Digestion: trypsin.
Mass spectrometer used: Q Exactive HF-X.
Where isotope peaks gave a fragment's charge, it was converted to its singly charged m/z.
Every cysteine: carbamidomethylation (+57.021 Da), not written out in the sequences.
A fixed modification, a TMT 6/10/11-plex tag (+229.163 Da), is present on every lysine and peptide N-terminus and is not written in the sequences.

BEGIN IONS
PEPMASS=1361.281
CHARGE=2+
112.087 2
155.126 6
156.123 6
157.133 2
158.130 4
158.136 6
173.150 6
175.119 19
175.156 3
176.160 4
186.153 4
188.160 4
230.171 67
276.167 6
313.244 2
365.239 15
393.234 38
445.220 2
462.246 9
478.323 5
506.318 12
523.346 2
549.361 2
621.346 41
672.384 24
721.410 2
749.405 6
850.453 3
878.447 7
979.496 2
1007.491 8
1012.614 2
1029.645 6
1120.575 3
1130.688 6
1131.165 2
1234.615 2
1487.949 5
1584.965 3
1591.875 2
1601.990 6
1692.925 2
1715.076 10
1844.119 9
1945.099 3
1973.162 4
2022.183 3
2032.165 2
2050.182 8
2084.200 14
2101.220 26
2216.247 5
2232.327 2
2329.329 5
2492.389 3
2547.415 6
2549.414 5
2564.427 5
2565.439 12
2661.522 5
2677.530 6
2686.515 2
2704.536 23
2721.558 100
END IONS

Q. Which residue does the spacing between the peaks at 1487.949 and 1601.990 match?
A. Gap: 114.041 | Match: asparagine (N) | Residue mass: 114.043

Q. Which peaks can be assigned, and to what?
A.
112.087,imm(R-NH3)
175.119,y1+
230.171,tag ion
276.167,y2+
365.239,a1+
393.234,b1+
445.220,y3-NH3+
462.246,y3+
478.323,a2+
506.318,b2+
621.346,b3+
672.384,y5+
721.410,a4+
749.405,b4+
850.453,a5+
878.447,b5+
979.496,a6+
1007.491,b6+
1012.614,y6-NH3+
1029.645,y6+
1120.575,b7+
1130.688,y7+
1234.615,b8+
1487.949,y8+
1584.965,y9-NH3+
1591.875,b9+
1601.990,y9+
1692.925,b10+
1715.076,y10+
1844.119,y11+
1973.162,y12+
2022.183,a11+
2032.165,b11-H2O+
2050.182,b11+
2084.200,y13-NH3+
2101.220,y13+
2216.247,y14+
2329.329,y15+
2721.558,precursor+

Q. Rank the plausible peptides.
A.
1) YIDQEELNKTKPIWTR: very high

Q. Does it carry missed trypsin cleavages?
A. 1 (after K9).

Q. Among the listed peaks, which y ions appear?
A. y1, y2, y3, y5, y6, y7, y8, y9, y10, y11, y12, y13, y14 and y15.

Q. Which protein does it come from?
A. Heat shock protein HSP 90-alpha A2 (HSP90AA2P, Q14568), residues 283 to 298; number of other genes with the same peptide: 3.

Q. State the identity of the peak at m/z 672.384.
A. m/z 672.384, ion y5+, the last 5 residues (PIWTR), charge 1+.